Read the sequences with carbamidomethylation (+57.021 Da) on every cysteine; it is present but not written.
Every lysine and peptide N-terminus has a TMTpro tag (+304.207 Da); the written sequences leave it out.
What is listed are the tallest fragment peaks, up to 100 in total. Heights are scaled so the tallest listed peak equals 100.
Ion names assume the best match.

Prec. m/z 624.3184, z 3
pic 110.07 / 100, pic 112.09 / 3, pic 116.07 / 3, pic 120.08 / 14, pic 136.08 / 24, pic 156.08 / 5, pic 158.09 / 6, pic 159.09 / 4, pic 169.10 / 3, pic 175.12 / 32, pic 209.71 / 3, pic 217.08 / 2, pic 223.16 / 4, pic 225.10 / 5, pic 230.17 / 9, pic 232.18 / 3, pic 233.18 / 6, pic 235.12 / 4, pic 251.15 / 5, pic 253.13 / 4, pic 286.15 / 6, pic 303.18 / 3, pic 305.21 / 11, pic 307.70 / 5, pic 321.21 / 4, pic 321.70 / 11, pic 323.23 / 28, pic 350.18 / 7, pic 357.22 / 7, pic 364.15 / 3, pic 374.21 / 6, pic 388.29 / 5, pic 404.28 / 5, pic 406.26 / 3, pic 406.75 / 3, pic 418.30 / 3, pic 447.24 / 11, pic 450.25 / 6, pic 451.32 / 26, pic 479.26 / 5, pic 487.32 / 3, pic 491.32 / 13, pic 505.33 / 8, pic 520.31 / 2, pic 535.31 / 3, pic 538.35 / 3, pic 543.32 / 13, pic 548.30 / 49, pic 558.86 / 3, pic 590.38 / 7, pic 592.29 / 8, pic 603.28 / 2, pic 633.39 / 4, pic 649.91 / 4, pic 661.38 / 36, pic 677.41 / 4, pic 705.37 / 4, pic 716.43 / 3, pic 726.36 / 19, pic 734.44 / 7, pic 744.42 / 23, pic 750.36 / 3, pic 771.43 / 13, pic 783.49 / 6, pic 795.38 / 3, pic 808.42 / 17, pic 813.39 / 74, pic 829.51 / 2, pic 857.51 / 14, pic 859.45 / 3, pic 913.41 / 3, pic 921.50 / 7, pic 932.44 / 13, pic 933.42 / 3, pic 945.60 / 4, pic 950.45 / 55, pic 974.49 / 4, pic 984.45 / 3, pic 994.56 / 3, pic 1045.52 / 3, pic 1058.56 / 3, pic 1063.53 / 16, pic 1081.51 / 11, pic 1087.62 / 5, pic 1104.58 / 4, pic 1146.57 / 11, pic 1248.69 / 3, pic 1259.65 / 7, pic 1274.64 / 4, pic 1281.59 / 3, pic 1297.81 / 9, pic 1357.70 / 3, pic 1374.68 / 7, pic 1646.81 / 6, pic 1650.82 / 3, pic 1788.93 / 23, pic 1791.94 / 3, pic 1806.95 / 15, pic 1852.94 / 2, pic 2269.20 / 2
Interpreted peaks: 110.07 -> immonium H; 112.09 -> immonium R-NH3; 120.08 -> immonium F; 158.09 -> y(1)-NH3; 175.12 -> y(1); 217.08 -> int. SE; 223.16 -> int. LH-CO; 225.10 -> int. HS; 251.15 -> int. LH; 286.15 -> y(2)-NH3; 303.18 -> y(2); 305.21 -> tag ion; 364.15 -> int. SEF; 450.25 -> y(3); 520.31 -> a(2); 548.30 -> b(2); 633.39 -> a(3); 661.38 -> b(3); 726.36 -> y(5); 744.42 -> b(4)-CH4SO; 795.38 -> y(6)-H2O; 808.42 -> b(4); 813.39 -> y(6); 857.51 -> b(5)-CH4SO; 921.50 -> b(5); 932.44 -> y(7)-H2O; 933.42 -> y(7)-NH3; 950.45 -> y(7); 1045.52 -> y(8)-H2O; 1058.56 -> b(6); 1063.53 -> y(8); 1146.57 -> y(9)-CH4SO; 1259.65 -> y(10)-CH4SO; 1274.64 -> b(8); 1357.70 -> b(9)-CH4SO; 1374.68 -> y(11)-CH4SO
Likeliest peptide: QDLM(ox)LHSEFFQR
Reliability: confident, 99%
Alternative assignments: none close
Modifications: oxidation on M4
Formula: C77[13C]7H128N20[15N]2O24S
Monoisotopic mass: 1869.9368 Da
Share of listed intensity explained: 58%
Cleavages seen: 10 of 11
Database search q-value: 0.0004

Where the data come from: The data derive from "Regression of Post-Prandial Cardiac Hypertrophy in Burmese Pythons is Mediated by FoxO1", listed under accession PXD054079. Sample organism: Python bivittatus. The sample: material: heart ventricle tissue; mixed: pooled feeding timepoints (TMT multiplex). The digestion used trypsin. Instrument used: Q Exactive HF-X. Charge deconvolution was applied to those fragments whose charge was readable.